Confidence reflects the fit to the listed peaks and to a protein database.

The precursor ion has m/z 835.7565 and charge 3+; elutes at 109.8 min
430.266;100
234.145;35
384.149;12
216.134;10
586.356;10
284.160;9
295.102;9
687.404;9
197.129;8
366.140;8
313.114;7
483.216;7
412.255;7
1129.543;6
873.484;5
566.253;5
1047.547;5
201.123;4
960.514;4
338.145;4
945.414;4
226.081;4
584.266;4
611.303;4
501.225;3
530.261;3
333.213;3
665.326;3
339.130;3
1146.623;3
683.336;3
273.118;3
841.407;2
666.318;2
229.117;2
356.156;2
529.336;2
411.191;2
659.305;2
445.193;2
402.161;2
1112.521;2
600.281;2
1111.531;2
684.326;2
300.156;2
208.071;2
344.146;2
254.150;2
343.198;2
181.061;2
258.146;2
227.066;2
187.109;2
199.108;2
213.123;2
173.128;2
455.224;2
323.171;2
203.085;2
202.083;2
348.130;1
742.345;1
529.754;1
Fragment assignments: 430.266 y4 | 234.145 y2 | 384.149 b4-18 | 216.134 y2-18 | 586.356 y6 | 284.160 internal PVS | 687.404 y7 | 197.129 internal VP | 313.114 b3-18 | 483.216 b5-18 | 412.255 y4-18 | 1129.543 b11 | 873.484 y8 | 1047.547 y10 | 201.123 internal VT | 960.514 y9 | 945.414 b9 | 226.081 b2-18 | 584.266 b6-18 | 501.225 b5 | 333.213 y3 | 1146.623 y11 | 683.336 b7-18 | 273.118 internal NSA | 229.117 internal VE | 529.336 y5 | 445.193 internal TVED | 402.161 b4 | 1112.521 b11-17 | 1111.531 b11-18 | 684.326 b7-17 | 300.156 internal DIA | 344.146 internal VED | 254.150 internal GVP | 258.146 internal SAV | 227.066 b2-17 | 187.109 internal VS | 173.128 internal VT-28 | 203.085 internal AM | 202.083 internal NS
Sequence: ENSAVTVEDIAMVVSSWTGVPVSK
Chance of being right: 99%
Modified residues: none
Error: +0.3 ppm
Explained intensity: 81%
Residues whose order the peaks leave open: E1-A4, T6-D9, I10-A11, M12-V13, S23-K24

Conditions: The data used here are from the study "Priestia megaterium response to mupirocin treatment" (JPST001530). Sample organism: Priestia megaterium NBRC 15308 = ATCC 14581. Conditions of this sample: strain: NBRC 15308 (ATCC 14581). Proteins were cut into peptides with trypsin. The experiment used Q Exactive as its mass spectrometer.